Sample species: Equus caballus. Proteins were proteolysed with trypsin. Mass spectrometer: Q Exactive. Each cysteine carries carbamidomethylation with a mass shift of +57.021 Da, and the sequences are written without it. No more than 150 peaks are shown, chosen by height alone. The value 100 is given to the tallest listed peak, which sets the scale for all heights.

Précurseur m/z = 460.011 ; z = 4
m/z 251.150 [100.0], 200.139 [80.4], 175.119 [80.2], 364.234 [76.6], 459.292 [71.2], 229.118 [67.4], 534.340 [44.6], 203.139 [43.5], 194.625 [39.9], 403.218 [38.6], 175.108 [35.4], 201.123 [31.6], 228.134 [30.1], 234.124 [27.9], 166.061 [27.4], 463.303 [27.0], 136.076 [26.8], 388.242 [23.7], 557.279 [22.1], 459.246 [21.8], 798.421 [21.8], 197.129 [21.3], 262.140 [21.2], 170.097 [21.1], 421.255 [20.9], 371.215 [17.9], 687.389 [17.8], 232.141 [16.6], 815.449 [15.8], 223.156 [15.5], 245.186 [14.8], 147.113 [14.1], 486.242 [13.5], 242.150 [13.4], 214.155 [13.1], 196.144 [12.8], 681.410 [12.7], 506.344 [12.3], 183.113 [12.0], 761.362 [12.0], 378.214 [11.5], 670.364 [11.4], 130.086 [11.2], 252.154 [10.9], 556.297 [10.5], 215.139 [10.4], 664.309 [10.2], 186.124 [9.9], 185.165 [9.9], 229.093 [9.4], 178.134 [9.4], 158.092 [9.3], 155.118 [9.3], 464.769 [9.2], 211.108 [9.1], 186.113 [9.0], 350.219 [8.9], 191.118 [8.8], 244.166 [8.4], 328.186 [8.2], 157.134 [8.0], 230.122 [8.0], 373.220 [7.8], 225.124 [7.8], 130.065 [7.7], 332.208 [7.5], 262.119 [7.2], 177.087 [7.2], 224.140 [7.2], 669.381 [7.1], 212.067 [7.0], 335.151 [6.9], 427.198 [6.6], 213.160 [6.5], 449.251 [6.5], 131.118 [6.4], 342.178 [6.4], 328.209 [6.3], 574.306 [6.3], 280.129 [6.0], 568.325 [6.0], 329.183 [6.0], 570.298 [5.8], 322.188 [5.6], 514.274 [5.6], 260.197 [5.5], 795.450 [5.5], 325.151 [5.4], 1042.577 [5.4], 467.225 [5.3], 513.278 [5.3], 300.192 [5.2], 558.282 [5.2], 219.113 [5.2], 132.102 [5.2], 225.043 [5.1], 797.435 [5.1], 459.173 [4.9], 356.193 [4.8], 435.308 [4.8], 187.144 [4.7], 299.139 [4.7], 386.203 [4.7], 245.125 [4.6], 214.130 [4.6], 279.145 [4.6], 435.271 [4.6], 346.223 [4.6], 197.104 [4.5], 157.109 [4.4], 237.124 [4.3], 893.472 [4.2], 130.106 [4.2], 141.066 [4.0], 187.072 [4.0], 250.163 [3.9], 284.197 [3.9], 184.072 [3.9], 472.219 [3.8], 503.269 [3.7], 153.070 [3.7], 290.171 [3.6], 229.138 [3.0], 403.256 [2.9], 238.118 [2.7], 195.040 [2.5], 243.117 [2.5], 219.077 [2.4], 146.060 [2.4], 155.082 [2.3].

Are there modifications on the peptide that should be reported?
None.

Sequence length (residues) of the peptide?
It contains 16 residues.

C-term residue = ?
It is arginine (R).

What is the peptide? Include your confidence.
IHLVAFNNLQLADGRR (confidence 99%)

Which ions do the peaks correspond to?
mz,ion
130.09,y3+++
157.11,y1-H2O+
158.09,y1-NH3+
175.12,y1+
185.17,int(LV-CO)
186.11,y3-NH3++
187.07,int(AD)
191.12,int(AF-CO)
194.63,y3++
200.14,int(NL-CO)
213.16,int(LV)
214.13,int(GR)
214.16,int(LQ-CO)
219.11,int(AF)
223.16,a2+
228.13,int(NL)
229.09,int(NN)
229.14,int(NL) iso1
234.12,int(FN-CO)
242.15,int(LQ)
251.15,b2+
252.15,b2+ iso1
262.12,int(FN)
279.15,y5-NH3++
284.20,int(LVA)
342.18,int(NNL)
346.22,b3-H2O+
350.22,int(HLV)
356.19,int(NLQ)
364.23,b3+
371.22,y3-NH3+
388.24,y3+
421.26,int(HLVA)
435.31,a4+
463.30,b4+
464.77,y8++
486.24,y4-NH3+
503.27,y4+
506.34,a5+
513.28,y9-NH3++
534.34,b5+
556.30,y5-H2O+
557.28,y5-NH3+
558.28,y5-NH3+ iso1
570.30,y10-NH3++
574.31,y5+
669.38,y6-H2O+
670.36,y6-NH3+
681.41,b6+
687.39,y6+
795.45,b7+
797.44,y7-H2O+
798.42,y7-NH3+
815.45,y7+
1042.58,y9+